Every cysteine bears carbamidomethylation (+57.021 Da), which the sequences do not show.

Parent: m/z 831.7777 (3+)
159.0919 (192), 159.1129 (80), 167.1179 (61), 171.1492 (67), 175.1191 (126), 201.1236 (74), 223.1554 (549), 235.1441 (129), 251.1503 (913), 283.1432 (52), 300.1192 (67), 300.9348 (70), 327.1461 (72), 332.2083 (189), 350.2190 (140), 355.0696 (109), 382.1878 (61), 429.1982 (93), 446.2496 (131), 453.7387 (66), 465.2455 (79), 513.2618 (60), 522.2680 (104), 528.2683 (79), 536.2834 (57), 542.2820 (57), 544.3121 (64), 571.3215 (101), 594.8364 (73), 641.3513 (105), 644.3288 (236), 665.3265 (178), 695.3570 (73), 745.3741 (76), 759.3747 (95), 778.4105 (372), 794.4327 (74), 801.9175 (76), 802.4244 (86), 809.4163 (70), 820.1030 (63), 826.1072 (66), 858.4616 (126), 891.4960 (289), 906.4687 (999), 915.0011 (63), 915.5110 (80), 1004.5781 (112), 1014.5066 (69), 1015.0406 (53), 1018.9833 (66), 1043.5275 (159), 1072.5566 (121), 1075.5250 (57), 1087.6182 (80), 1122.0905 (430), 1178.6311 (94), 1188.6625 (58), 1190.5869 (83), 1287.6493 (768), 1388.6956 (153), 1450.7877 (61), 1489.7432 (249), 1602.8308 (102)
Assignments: 175.1191 y1, 809.4163 y7, 906.4687 y8, 453.7387 y8²⁺, 1043.5275 y9, 522.2680 y9²⁺, 1190.5869 y10, 1287.6493 y11, 644.3288 y11²⁺, 1388.6956 y12, 1489.7432 y13, 745.3741 y13²⁺, 1602.8308 y14, 801.9175 y14²⁺, 858.4616 y15²⁺, 915.0011 y16²⁺, 1015.0406 y18²⁺, 1072.5566 y19²⁺, 1122.0905 y20²⁺, 1178.6311 y21²⁺, 251.1503 b2, 350.2190 b3, 465.2455 b4, 536.2834 b5, 665.3265 b6, 778.4105 b7, 891.4960 b8, 446.2496 b8²⁺, 1004.5781 b9, 1450.7877 b13, 794.4327 b14²⁺, 571.3215 y5-H2O, 513.2618 y9-H2O²⁺, 332.2083 b3-H2O, 1087.6182 b10-H2O, 544.3121 b10-H2O²⁺, 1188.6625 b11-H2O, 594.8364 b11-H2O²⁺, 223.1554 a2, 826.1072 precursor-NH3³⁺, 382.1878 internal-PFH, 429.1982 internal-DAEI, 802.4244 y14²⁺ 13C, 915.5110 y16²⁺ 13C
Candidate: HLVDAEIIITTPFHPGYLTAER [secure, 99%]
Theoretical neutral mass: 2492.3064 Da
Precursor mass error: +2.0 ppm
Share of listed intensity explained: 83%
Neutral mass: 2492.311 Da
Order not shown by the fragments: G16-E21

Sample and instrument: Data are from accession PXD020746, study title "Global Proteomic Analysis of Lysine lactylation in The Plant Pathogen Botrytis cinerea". Recorded for this sample: organism: Botrytis cinerea; strain: B05.10; material: mycelium; genotype: wild type; medium: YEPD; extract: anti-lactyllysine enriched tryptic peptides. The sample was digested using trypsin. Tandem mass spectra were obtained on Q Exactive HF by means of HCD fragmentation.